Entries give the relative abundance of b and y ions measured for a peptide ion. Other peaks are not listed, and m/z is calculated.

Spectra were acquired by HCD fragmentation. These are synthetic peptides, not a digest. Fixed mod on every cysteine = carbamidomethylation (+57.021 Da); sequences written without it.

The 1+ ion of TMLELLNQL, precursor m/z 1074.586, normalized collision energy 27
233.095	12	b2
260.160	14	y2
346.180	26	b3
374.203	9	y3
475.222	72	b4
487.287	17	y4
588.306	100	b5
600.372	15	y5
701.390	54	b6
815.433	16	b7
943.492	36	b8

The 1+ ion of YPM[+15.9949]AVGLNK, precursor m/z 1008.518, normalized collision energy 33
147.113	14	y1
261.123	15	b2
261.156	38	y2
374.240	12	y3
408.159	20	b3
431.261	100	y4
479.196	40	b4
530.330	40	y5
578.264	26	b5
601.367	31	y6
748.370	18	b7
845.455	18	y8
862.413	18	b8

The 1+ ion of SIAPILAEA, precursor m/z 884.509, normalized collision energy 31
201.123	22	b2
219.098	15	y2
272.160	38	b3
290.135	11	y3
369.213	59	b4
403.219	23	y4
482.297	57	b5
613.356	100	y6
684.393	15	y7

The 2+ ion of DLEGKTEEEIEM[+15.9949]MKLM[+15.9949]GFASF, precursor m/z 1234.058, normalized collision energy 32
229.118	90	b2
253.118	42	y2
358.161	62	b3
415.182	57	b4
644.325	100	b6
773.368	46	b7
788.365	56	y7
902.410	55	b8
916.460	85	y8
970.438	43	b16^2
1031.453	82	b9
1055.481	55	y18^2
1144.537	71	b10

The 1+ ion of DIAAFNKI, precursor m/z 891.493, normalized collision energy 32
229.118	34	b2
260.197	28	y2
300.155	100	b3
371.193	81	b4
374.240	31	y3
518.261	14	b5
521.308	21	y4
592.345	14	y5
632.304	3	b6
663.382	11	y6
760.399	2	b7
776.466	3	y7